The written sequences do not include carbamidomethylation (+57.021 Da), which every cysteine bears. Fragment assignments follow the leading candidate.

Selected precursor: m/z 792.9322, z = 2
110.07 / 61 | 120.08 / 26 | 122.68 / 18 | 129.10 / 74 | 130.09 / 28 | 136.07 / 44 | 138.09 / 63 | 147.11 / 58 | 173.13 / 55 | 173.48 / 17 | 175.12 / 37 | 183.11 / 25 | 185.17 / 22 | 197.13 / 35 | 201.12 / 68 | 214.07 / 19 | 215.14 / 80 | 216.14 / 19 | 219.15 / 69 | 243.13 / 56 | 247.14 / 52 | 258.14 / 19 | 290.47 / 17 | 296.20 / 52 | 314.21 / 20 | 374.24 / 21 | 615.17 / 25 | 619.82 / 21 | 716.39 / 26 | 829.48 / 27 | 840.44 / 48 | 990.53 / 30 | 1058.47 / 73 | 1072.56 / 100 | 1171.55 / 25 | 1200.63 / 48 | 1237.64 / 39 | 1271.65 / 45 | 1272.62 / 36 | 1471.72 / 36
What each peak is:
| m/z | ion |
|---|---|
| 129.10 | y1-H2O |
| 130.09 | y1-NH3 |
| 147.11 | y1 |
| 173.13 | a2 |
| 183.11 | b2-H2O |
| 201.12 | b2 |
| 258.14 | y2-NH3 |
| 296.20 | b3-H2O |
| 314.21 | b3 |
| 374.24 | y3 |
| 716.39 | y6 |
| 829.48 | y7 |
| 1072.56 | y9 |
| 1200.63 | y10 |
| 1271.65 | y11 |
Likeliest peptide: VTLAQNELNDLVQK
Conf.: 99%
Formula: C68H117N19O24; Bonds covered: 8 of 13; From protein: Outer membrane protein beta-barrel domain-containing protein (Fjoh_1789, A5FIZ8); Protein's organism: Flavobacterium johnsoniae; Precursor neutral mass: 1583.850 Da; Residues whose order the peaks leave open: V1-T2, N6-E7, N9-L11, V12-Q13

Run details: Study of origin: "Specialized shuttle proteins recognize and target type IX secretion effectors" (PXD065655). Source organism: Flavobacterium johnsoniae. Sample details: strain: CJ1827 (streptomycin-resistant derivative of ATCC 17061); material: cell lysate; medium: Casitone Yeast Extract (CYE); extract: anti-GFP co-immunoprecipitation after DSSO cross-linking. Protein digestion was performed with trypsin. Mass spectrometer used: Q Exactive Plus. The peak lists were processed by MaxQuant, which moves fragments of known charge to their 1+ m/z.